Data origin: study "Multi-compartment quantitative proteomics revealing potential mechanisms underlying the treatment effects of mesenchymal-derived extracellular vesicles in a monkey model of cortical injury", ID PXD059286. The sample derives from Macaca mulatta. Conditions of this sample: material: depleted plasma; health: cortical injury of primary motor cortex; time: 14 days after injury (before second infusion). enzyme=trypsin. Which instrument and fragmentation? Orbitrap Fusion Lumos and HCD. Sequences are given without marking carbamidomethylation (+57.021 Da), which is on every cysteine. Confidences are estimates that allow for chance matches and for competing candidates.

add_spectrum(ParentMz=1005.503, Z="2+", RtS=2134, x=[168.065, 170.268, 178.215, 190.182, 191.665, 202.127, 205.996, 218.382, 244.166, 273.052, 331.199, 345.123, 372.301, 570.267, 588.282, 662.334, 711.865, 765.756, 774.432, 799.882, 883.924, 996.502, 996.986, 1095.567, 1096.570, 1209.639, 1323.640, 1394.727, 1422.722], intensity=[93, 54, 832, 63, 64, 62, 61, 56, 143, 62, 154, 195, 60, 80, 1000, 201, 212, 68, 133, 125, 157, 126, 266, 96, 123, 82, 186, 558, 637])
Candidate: GSVFLRNPSHNNVPCSPK (90%)
Mods: only the fixed ones; Chemical formula: C86H136N28O26S; Monoisotopic mass: 2008.9901 Da; Share of listed intensity explained: 72%; Measured neutral mass: 2008.991 Da; Residues the ladder does not order: G1-N7, S9-H10, P14-C15, P17-K18
Assignments:
| m/z | ion |
|---|---|
| 244.166 | y2 |
| 331.199 | y3 |
| 588.282 | y5 |
| 570.267 | y10++ |
| 774.432 | b7 |
| 1095.567 | b10 |
| 1323.640 | b12 |
| 662.334 | b12++ |
| 1422.722 | b13 |
| 711.865 | b13++ |
| 883.924 | b16++ |
| 1394.727 | a13 |
| 996.502 | p-H2O++ |
| 996.986 | p-NH3++ |
| 345.123 | internal-PCS |
| 1096.570 | b10 isotope |